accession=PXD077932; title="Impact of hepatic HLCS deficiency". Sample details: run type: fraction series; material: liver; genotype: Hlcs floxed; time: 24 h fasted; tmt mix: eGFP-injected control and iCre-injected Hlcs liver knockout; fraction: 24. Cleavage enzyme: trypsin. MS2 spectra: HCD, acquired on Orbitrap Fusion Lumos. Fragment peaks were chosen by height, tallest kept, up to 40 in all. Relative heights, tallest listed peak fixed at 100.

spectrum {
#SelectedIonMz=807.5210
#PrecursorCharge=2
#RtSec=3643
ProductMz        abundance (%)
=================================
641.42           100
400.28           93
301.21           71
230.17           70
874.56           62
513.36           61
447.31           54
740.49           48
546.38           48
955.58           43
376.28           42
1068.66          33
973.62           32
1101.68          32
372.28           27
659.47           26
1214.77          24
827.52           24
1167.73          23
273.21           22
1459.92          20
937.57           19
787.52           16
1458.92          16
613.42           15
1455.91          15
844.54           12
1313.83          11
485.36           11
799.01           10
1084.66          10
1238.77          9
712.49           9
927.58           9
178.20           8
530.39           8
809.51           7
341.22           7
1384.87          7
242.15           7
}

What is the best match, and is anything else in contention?
[TMT6plex]-AVIQVSQIVAK[TMT6plex] (near certain)

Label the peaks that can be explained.
b4 = 641.42; b2 = 400.28; b1 = 301.21; cleaved tag = 230.17; y6 = 874.56; b3 = 513.36; y2 = 447.31; b5 = 740.49; y3 = 546.38; b7 = 955.58; y1 = 376.28; b8 = 1068.66; y7 = 973.62; y8 = 1101.68; a2 = 372.28; y4 = 659.47; y9 = 1214.77; b6 = 827.52; b9 = 1167.73; a1 = 273.21; b7-18 = 937.57; y5 = 787.52; a4 = 613.42; y10 = 1313.83; a3 = 485.36; precursor-17^2 = 799.01; y8-17 = 1084.66; b10 = 1238.77; a5 = 712.49; a7 = 927.58; b6-18 = 809.51; internal VIQ = 341.22; internal IQ = 242.15

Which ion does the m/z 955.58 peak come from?
You are looking at b7 at m/z 955.58, which corresponds to the first 7 residues (AVIQVSQ), charge 1+.

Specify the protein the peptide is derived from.
L-xylulose reductase (Dcxr, Q91X52), residues 110 to 120.

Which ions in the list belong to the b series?
b1, b2, b3, b4, b5, b6, b7, b8, b9 and b10.

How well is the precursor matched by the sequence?
The expected m/z is 807.5214, making the error -0.4 ppm.